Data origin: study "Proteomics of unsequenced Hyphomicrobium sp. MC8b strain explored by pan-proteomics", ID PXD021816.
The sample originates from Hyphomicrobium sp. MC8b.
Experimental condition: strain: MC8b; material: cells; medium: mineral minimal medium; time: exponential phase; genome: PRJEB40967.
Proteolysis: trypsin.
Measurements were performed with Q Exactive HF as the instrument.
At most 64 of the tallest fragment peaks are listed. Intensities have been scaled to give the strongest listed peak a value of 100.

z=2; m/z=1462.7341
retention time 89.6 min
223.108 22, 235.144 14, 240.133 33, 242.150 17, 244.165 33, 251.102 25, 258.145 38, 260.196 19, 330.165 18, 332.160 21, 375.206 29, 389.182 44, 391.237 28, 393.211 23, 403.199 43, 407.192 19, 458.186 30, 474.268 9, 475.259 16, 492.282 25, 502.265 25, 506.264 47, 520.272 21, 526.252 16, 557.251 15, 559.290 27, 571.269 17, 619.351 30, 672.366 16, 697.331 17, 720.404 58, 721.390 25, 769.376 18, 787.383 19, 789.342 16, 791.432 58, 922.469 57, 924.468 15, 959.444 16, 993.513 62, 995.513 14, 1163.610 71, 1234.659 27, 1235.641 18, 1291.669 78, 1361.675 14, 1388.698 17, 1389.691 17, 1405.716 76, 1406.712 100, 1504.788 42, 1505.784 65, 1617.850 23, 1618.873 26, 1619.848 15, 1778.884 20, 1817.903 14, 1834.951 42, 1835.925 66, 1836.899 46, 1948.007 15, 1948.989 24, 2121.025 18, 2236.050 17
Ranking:
1) GLSYVGLDGDIGC(cam)IVNGAGLAMATLDMIK - very high
Modifications: carbamidomethylation on C13
Molecular formula: C126H210N32O41S3
Theoretical neutral mass: 2923.4493 Da
Backbone bonds with an ion: 18 of 28
Observed mass: 2923.454 Da
Residues whose order the peaks leave open: G1-S3, Y4-V5, G6-D10, G12-C13, G19-L20, I28-K29
Explained peaks: 260.196 = y2, 391.237 = y3, 506.264 = y4, 619.351 = y5, 720.404 = y6, 791.432 = y7, 922.469 = y8, 993.513 = y9, 1163.610 = y11, 1234.659 = y12, 1291.669 = y13, 1405.716 = y14, 1504.788 = y15, 1617.850 = y16, 1834.951 = y18, 1948.007 = y19, 258.145 = b3, 520.272 = b5, 1388.698 = y14-NH3, 1817.903 = y18-NH3, 240.133 = b3-H2O, 403.199 = b4-H2O, 502.265 = b5-H2O, 559.290 = b6-H2O, 672.366 = b7-H2O, 787.383 = b8-H2O, 959.444 = b10-H2O, 492.282 = a5, 223.108 = internal-SY-CO, 242.150 = internal-AGL, 251.102 = internal-SY, 330.165 = internal-TLD, 407.192 = internal-SYVG, 1389.691 = y14-NH3 iso1, 1406.712 = y14 iso1, 1505.784 = y15 iso1